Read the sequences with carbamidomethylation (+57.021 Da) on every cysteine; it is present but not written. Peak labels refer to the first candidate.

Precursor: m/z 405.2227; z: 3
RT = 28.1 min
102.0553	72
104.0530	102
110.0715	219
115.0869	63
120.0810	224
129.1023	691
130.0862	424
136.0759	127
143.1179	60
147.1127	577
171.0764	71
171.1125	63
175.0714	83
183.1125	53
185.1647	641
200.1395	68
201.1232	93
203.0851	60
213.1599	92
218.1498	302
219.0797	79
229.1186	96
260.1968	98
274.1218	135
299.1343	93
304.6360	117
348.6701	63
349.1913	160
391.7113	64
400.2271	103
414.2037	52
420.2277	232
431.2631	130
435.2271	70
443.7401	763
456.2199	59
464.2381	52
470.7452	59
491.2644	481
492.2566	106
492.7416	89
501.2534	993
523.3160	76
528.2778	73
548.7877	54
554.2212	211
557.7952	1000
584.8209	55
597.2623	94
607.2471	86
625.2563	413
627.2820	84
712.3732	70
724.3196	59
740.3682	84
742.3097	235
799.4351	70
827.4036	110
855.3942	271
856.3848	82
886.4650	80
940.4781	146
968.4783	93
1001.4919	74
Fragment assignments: y1+ 147.1127 | y2+ 260.1968 | y4+ 431.2631 | y7+ 799.4351 | y7++ 400.2271 | y8+ 886.4650 | y8++ 443.7401 | y9+ 1001.4919 | y9++ 501.2534 | y10++ 557.7952 | b2+ 213.1599 | y1-H2O+ 129.1023 | y1-NH3+ 130.0862 | y5-H2O+ 528.2778 | y7-NH3++ 391.7113 | y8-NH3++ 435.2271 | y9-NH3++ 492.7416 | y10-H2O++ 548.7877 | a2+ 185.1647 | int(LD-CO) 201.1232 | int(LD) 229.1186 | int(DSPR) 456.2199
Likeliest peptide: VLDSPRDGNLK
P(correct): 99%
Lower-ranked matches: nothing close
Molecular formula: C51H88N16O18 | Calculated monoisotopic mass: 1212.6463 Da | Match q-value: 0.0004 | Protein's organism: Homo sapiens | Precursor neutral mass: 1212.646 Da | Order taken from the database: P5-D7, G8-N9

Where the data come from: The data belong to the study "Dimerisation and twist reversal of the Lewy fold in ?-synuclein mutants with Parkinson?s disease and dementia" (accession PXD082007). In terms of species, the sample is from Homo sapiens. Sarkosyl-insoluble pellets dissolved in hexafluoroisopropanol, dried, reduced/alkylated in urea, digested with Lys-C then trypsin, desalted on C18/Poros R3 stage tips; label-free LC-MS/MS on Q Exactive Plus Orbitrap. The sample: material: brain; extract: sarkosyl-insoluble fraction; method: label-free LC-MS/MS, Q Exactive Plus. Peptides were produced with trypsin as the protease. Precursor fragmentation: HCD.